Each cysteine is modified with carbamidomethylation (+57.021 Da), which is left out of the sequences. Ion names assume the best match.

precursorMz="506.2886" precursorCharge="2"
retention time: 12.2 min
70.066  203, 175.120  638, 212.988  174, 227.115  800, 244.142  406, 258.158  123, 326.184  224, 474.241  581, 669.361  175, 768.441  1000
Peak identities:
  175.120 y1 +R
  768.441 y7
  244.142 b2 +SR
  669.361 b6
  326.184 y3-NH3
  227.115 b2-NH3
  70.066 P immonium
Rank 1: SRPNTLPAR (confidence 90%)
PTMs: none; Elemental formula: C42H74N16O13; Monoisotopic mass: 1010.5621 Da; Error: +0.5 ppm; Matched intensity: 80%; Cleavages seen: 3 of 8; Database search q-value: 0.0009; Residues whose order the peaks leave open: S1-R2, P3-L6, P7-A8

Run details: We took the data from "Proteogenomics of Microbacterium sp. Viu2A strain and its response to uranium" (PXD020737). The sample under study is from Microbacterium sp. The sample: strain: Viu2A. Digestion protease: trypsin. Measured on Q Exactive HF.